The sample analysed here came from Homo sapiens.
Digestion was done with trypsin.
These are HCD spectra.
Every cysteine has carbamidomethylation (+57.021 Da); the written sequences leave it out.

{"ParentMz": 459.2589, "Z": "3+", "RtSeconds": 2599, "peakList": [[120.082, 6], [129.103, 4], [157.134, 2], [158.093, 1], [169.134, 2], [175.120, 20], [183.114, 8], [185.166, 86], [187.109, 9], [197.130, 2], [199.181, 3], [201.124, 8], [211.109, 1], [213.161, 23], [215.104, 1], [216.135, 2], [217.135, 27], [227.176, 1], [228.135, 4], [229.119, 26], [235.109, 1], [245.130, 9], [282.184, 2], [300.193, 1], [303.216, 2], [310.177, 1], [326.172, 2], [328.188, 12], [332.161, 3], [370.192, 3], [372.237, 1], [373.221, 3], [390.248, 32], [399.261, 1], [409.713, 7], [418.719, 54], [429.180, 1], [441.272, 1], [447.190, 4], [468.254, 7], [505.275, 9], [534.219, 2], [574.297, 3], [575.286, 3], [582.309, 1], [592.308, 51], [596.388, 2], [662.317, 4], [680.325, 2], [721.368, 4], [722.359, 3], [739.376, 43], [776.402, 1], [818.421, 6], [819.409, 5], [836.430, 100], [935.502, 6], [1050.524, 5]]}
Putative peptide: LVLN(+0.98)VPFSDSKR - 0.99
Modifications: deamidation on N4; Chemical formula: C62H102N16O19; Calculated monoisotopic mass: 1374.7507 Da; Error: +3.0 ppm; Observed mass: 1374.755 Da
Ion assignments: 120.082 = imm F, 158.093 = y1-NH3, 169.134 = internal-VP-CO, 175.120 = y1, 185.166 = a2, 187.109 = internal-N(+0.98)V-CO, 197.130 = internal-VP, 201.124 = internal-LN(+0.98)-CO, 213.161 = b2, 215.104 = internal-N(+0.98)V, 216.135 = internal-SK, 217.135 = internal-PF-CO, 229.119 = internal-LN(+0.98), 235.109 = internal-FS, 245.130 = internal-PF, 303.216 = y2, 328.188 = internal-VLN(+0.98), 332.161 = internal-PFS, 370.192 = y6++, 372.237 = y3-H2O, 373.221 = y3-NH3, 390.248 = y3, 409.713 = y7-H2O++, 418.719 = y7++, 441.272 = b4, 447.190 = internal-PFSD, 468.254 = y8++, 505.275 = y4, 534.219 = internal-PFSDS, 574.297 = y5-H2O, 575.286 = y5-NH3, 582.309 = y10++, 592.308 = y5, 662.317 = internal-PFSDSK, 721.368 = y6-H2O, 739.376 = y6, 818.421 = y7-H2O, 819.409 = y7-NH3, 836.430 = y7, 935.502 = y8, 1050.524 = y9